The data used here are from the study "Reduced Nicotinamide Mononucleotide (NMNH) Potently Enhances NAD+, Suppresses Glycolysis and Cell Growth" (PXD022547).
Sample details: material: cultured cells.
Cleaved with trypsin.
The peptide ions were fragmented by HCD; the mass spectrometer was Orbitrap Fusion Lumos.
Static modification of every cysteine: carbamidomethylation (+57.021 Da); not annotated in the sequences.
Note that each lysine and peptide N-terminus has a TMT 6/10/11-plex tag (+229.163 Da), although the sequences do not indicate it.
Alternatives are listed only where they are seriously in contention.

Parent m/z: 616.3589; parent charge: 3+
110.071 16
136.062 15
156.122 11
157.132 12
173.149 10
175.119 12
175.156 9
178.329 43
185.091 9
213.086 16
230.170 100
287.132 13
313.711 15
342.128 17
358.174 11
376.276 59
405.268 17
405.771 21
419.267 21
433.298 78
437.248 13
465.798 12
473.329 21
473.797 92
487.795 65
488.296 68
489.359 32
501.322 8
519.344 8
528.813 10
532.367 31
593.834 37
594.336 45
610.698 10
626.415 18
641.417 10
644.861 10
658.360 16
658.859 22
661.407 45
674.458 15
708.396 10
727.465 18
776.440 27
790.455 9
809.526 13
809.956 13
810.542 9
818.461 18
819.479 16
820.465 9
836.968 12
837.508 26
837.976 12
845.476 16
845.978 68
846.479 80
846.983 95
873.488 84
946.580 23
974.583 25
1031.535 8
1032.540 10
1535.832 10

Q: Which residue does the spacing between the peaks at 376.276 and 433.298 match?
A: Observed difference: 57.022. Matching residue: glycine (G). Residue mass: 57.021.

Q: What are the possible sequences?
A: SKYHPDEVGK [99%]

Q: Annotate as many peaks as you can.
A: 376.276: y1 +K | 433.298: y2 +G | 532.367: y3 +V | 661.407: y4 +E | 776.440: y5 +D | 873.488: y6 +P | 437.248: y6 2+ | 674.458: b2 +SK | 419.267: b3 2+ +Y | 974.583: b4 +H | 487.795: b4 2+ | 593.834: b6 2+ +PD | 658.360: b7 2+ +E | 809.526: a3 | 342.128: int(PDE) | 110.071: immonium H | 230.170: intact tag | 488.296: b4 2+ iso1 | 594.336: b6 2+ iso1 | 658.859: b7 2+ iso1

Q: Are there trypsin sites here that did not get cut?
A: Missed cleavages: 1; C-terminal to K2.

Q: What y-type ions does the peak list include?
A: y1, y2, y3, y4, y5 and y6.

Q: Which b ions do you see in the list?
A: b2, b3, b4, b6 and b7.